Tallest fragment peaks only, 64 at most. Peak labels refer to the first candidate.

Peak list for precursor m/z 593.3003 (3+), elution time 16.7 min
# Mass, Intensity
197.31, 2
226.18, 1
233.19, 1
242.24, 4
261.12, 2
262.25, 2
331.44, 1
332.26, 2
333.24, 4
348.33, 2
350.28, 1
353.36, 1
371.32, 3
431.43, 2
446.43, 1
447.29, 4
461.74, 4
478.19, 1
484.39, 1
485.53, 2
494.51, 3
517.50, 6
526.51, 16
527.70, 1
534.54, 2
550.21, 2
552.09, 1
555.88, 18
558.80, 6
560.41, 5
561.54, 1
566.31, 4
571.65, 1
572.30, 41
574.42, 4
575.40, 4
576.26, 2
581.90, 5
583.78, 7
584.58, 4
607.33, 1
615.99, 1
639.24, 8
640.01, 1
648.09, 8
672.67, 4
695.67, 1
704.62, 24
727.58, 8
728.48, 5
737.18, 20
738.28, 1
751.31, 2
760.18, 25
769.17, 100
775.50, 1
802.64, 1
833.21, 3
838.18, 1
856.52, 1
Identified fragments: 431.43 is y3 | 560.41 is y4 | 461.74 is y7^2 | 526.51 is y8^2 | 583.78 is y9^2 | 648.09 is y10^2 | 704.62 is y11^2 | 769.17 is y12^2 | 833.21 is y13^2 | 555.88 is y13^3 | 242.24 is b2 | 371.32 is b3 | 727.58 is b6 | 760.18 is y12-H2O^2 | 639.24 is y10-H2O^2 or y10-NH3^2 | 561.54 is y4+i | 728.48 is b6+i
Best match: LKEIQDEM[Oxidation]SKEQQR - probable, 90%
Modifications: oxidation on M8
Theoretical neutral mass: 1776.8676 Da
Error: +6.4 ppm
Explained intensity: 61%
Bond coverage: 9 of 13
Measured neutral mass: 1776.879 Da
Order not fixed by the main ion series: M8-K10, Q12-R14

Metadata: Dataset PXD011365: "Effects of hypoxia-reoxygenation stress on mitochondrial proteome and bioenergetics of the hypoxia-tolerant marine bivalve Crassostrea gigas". The sample was prepared from Magallana gigas. Experimental condition: material: gill mitochondria. Digestion of the proteins employed trypsin. Precursors were fragmented using CID. Fragment m/z values are accurate only to about 0.5.